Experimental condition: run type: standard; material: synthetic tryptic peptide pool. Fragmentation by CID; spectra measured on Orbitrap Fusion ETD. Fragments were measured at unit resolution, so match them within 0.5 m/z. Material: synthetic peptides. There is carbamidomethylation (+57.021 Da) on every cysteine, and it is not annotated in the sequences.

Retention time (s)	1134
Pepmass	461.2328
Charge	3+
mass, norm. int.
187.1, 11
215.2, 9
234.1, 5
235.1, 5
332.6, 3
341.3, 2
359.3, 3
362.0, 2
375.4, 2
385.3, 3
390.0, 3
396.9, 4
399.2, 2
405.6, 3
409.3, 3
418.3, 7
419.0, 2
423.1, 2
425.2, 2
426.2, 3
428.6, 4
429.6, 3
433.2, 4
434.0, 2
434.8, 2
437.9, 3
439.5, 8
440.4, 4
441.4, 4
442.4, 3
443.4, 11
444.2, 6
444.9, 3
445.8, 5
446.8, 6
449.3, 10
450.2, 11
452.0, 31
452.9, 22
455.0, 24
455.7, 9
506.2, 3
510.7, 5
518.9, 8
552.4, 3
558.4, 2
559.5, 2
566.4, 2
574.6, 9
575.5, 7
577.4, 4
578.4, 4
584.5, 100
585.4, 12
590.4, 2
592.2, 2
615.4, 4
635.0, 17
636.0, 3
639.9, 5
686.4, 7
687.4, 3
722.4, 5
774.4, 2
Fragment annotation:
y2: 234.1
y11(2+): 584.5
y12(2+): 635.0
b2: 215.2
b8: 774.4
b9(2+): 452.0
b11(2+): 574.6
a2: 187.1
Shortlist:
* ITM[Oxidation]GQGGIKMDSK (confident, 98%)
Modifications: oxidation on M3
Formula: C56H100N16O20S2
Precursor mass error: +1.8 ppm
Matched intensity: 40%
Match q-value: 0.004
Neutral mass: 1380.677 Da
Termini: one end was not made by the enzyme